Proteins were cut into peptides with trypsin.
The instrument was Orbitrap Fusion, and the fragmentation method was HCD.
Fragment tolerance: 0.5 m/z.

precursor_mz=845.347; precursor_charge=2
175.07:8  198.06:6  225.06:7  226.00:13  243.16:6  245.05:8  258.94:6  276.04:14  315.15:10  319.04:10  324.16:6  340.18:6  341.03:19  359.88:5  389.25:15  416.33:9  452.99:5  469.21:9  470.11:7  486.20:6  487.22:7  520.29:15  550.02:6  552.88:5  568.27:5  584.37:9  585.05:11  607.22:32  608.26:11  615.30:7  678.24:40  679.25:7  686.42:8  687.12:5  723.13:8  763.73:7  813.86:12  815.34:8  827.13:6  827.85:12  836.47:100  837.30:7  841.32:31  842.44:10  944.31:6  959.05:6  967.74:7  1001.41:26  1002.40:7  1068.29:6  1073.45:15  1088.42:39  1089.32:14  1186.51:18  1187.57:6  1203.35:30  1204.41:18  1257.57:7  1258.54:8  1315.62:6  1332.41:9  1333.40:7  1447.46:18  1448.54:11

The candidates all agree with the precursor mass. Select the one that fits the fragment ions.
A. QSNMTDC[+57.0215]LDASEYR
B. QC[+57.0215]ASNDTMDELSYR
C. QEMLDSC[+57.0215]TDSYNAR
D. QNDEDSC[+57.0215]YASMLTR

Select D (QNDEDSC[+57.0215]YASMLTR).

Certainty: 0.99
Assignments: y1 = 175.07, b2-18 = 225.06, b2-17 = 226.00, b2 = 243.16, y2-17 = 258.94, y2 = 276.04, b3-18 = 340.18, b3-17 = 341.03, y3 = 389.25, b4-18 = 469.21, b4 = 487.22, y4 = 520.29, b5-17 = 585.05, y5 = 607.22, y5 iso1 = 608.26, y6 = 678.24, y6 iso1 = 679.25, precursor-18(2+) = 836.47, y7 = 841.32, y7 iso1 = 842.44, y8 = 1001.41, y8 iso1 = 1002.40, y9 = 1088.42, y9 iso1 = 1089.32, y10 = 1203.35, y10 iso1 = 1204.41, y11 = 1332.41, y11 iso1 = 1333.40, y12 = 1447.46, y12 iso1 = 1448.54